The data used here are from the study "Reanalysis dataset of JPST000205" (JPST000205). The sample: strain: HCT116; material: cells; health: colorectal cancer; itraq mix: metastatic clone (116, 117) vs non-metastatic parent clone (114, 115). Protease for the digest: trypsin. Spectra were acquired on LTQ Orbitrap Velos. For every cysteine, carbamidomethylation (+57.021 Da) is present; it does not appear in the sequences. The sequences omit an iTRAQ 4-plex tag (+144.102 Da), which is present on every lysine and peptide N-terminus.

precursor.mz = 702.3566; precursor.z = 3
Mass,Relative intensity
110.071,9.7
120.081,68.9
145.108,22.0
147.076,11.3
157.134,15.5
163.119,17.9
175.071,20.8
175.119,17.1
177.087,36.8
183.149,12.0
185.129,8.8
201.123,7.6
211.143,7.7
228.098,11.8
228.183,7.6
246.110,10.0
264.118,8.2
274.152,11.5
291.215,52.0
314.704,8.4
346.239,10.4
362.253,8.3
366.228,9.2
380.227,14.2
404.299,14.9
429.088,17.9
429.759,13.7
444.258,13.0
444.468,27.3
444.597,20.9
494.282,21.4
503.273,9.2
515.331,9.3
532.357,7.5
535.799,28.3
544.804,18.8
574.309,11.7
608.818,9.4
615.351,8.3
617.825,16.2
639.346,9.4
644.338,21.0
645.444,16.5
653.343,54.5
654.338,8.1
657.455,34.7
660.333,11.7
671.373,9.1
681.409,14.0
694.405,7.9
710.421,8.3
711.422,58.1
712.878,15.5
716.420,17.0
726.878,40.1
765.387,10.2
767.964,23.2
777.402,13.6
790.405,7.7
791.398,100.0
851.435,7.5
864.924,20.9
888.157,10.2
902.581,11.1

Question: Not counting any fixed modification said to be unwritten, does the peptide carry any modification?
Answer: No reportable modification.

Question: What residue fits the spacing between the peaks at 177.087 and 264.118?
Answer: Spacing 87.031 -> serine (S), residue mass 87.032.

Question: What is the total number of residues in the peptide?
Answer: The peptide is 16 residues long.

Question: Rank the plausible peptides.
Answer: ELTEEKESAFEFLSSA
Conf.: 99%

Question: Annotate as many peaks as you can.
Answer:
mz,ion
120.08,imm(F)
145.11,tag ion
177.09,y2+
246.11,y3-H2O+
264.12,y3+
274.15,b1+
574.31,b7++
608.82,b8-H2O++
617.83,b8++
644.34,b9-H2O++
653.34,b9++
660.33,EEKE internal
726.88,b10++
791.40,b11++